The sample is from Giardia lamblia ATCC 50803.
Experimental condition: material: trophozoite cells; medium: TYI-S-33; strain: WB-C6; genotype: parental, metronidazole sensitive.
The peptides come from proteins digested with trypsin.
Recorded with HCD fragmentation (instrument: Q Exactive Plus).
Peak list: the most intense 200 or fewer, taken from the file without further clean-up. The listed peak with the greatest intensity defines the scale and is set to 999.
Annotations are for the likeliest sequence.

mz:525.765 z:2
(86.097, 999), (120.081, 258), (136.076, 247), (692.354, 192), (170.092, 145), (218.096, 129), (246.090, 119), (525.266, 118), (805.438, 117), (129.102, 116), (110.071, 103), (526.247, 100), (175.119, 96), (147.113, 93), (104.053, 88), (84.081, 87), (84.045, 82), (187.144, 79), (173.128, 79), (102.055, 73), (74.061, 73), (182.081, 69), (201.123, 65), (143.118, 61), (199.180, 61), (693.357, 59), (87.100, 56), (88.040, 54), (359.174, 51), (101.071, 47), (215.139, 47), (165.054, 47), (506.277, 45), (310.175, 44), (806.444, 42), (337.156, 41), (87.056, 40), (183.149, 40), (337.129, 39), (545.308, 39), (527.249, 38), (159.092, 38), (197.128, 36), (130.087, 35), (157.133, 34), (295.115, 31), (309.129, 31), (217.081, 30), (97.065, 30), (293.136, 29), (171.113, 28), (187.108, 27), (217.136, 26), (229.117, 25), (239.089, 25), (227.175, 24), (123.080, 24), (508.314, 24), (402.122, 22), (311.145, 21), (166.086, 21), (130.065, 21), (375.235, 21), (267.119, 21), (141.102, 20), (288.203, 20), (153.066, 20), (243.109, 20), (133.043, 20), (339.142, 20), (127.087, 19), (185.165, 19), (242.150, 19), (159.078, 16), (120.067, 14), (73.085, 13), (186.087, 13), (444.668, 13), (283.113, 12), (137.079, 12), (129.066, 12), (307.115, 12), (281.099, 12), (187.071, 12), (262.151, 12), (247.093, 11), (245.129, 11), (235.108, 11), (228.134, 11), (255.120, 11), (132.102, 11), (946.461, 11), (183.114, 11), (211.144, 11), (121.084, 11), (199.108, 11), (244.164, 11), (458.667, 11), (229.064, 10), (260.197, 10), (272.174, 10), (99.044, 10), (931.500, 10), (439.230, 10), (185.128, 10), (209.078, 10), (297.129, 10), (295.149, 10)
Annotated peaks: Imm-L/I 86.097, y5 692.354, a2 218.096, b2 246.090, y6 805.438, y1 175.119, Imm-M 104.053, y5 iso1 693.357, Imm-L/I iso1 87.100, b3 359.174, y4 506.277, y6 iso1 806.444, a1 87.056, Imm-W 159.092, y3 375.235, y2 262.151, b2 iso1 247.093, b2-NH3 229.064
Peptide: NMIWMLSR
Confidence: near certain
Not ruled out: n/a
Cleavages seen: 6 of 7; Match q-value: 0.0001; Source protein: KRR1 small subunit processome component (GL50803_0012598, A8BM32); Species: Giardia intestinalis; Measured neutral mass: 1049.515 Da